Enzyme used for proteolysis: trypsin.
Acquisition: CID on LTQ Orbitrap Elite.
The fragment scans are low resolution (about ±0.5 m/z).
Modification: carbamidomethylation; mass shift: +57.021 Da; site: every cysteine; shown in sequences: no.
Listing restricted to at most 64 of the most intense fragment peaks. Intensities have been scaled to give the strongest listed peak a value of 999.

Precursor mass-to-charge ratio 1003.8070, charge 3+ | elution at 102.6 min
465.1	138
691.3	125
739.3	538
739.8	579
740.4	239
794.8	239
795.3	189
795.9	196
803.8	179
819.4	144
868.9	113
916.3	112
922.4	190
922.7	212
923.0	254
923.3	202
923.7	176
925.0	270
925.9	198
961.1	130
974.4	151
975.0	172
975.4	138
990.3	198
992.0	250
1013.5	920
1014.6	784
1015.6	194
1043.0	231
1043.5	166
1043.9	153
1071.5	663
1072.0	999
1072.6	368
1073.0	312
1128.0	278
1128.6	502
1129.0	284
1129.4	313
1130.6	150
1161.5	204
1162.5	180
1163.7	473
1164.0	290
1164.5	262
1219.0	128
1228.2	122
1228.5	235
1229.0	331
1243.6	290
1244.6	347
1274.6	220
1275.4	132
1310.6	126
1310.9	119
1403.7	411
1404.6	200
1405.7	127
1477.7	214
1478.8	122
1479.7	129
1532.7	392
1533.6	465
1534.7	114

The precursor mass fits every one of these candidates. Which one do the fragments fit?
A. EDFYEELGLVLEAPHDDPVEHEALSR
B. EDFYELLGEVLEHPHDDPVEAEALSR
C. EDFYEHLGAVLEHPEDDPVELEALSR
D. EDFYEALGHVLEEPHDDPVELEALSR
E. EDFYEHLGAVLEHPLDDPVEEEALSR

Chosen: D (EDFYEALGHVLEEPHDDPVELEALSR). Ion types: b and y; matched: 5 for A, 2 for B, 14 for C, 20 for D and 10 for E.

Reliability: almost certain, 99%
Fragment annotation:
739.8	y13^2
803.8	y14^2
819.4	y22^3
922.7	y24^3
925.0	y16^2
961.1	y25^3
975.0	y17^2
1013.5	y9
1043.0	y18^2
1072.0	y19^2
1128.0	y20^2
1128.6	y10
1161.5	b10 or b20^2
1163.7	y21^2
1228.2	y22^2
1243.6	y11
1274.6	b11
1403.7	b12
1404.6	b12 13C
1477.7	y13
1478.8	y13 13C
1532.7	b13
1533.6	b13 13C